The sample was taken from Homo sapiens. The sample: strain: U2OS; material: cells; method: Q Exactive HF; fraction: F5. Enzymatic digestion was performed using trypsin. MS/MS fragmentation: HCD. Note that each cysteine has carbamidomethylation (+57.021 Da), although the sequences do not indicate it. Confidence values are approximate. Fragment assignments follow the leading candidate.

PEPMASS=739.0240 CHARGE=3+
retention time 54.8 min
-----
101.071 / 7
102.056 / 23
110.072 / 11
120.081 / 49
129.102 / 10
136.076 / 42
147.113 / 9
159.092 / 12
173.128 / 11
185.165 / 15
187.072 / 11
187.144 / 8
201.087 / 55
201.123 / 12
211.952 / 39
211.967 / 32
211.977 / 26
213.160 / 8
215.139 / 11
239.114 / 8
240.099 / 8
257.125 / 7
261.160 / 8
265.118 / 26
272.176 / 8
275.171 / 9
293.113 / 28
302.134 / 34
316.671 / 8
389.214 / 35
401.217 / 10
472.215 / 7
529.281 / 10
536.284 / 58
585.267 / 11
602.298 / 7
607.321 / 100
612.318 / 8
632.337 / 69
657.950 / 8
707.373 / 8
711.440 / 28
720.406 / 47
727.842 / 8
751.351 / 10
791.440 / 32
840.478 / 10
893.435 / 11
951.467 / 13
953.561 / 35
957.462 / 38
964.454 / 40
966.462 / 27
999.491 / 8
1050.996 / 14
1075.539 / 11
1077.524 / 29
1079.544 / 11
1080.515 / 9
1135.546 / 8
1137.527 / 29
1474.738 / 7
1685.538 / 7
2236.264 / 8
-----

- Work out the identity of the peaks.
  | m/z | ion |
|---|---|
| 147.113 | y1 +K |
| 275.171 | y2 +Q |
| 389.214 | y3 +N |
| 536.284 | y4 +F |
| 607.321 | y5 +A |
| 720.406 | y6 +L |
| 791.440 | y7 +A |
| 951.467 | y8 +C |
| 1080.515 | y9 +E |
| 1137.527 | y10 +G |
| 957.462 | y18^2 |
| 201.087 | b2 +AE |
| 302.134 | b3 +T |
| 1135.546 | b12 |
| 129.102 | y1-H2O |
| 585.267 | b6-H2O |
| 173.128 | internal VT-CO |
| 187.072 | internal GE |
| 201.123 | internal VT |
| 529.281 | internal PGFGAV |
| 101.071 | imm(Q) |
| 102.056 | imm(E) |
| 120.081 | imm(F) |

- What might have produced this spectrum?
  AETPGFGAVTFGECALAFNQK [99%]

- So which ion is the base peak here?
  Identity of m/z 607.321: y5 - the last 5 residues (AFNQK), charge 1+.

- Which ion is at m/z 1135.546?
  m/z 1135.546 = b12; the first 12 residues (AETPGFGAVTFG), charge 1+.

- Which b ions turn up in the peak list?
  b2, b3 and b12.

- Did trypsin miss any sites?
  No site was missed.